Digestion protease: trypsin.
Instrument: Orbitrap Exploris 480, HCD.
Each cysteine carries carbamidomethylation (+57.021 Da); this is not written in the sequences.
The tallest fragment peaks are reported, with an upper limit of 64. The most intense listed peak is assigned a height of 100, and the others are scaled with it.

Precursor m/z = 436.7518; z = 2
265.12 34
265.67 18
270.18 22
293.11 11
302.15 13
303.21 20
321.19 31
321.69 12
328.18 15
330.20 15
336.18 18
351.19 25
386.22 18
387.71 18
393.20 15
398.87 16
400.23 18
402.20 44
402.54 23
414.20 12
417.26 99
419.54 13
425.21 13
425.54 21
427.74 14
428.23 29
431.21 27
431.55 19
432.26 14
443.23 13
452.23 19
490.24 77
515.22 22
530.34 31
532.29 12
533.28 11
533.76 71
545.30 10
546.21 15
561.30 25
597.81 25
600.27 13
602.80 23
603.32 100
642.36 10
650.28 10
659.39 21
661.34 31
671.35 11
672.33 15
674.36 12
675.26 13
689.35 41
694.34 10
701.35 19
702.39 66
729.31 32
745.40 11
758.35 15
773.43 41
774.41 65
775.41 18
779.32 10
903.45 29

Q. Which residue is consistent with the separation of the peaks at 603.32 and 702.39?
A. The interval measures 99.07 and matches valine (V), residue mass 99.07.

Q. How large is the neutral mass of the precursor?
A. Mass (neutral) 871.489 Da, computed as (m/z − 1.00728) × 2.

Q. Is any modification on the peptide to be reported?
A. Negative.

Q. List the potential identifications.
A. VAVISNNR (firm)

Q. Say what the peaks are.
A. 490.24 = y4, 603.32 = y5, 702.39 = y6, 773.43 = y7, 270.18 = b3
Likely also present: NKYEDEINKR (3+, m/z 436.89): 303.21 = y2, 417.26 = y3, 530.34 = y4, 650.28 = b5, 659.39 = y5, 774.41 = y6, 779.32 = b6, 903.45 = y7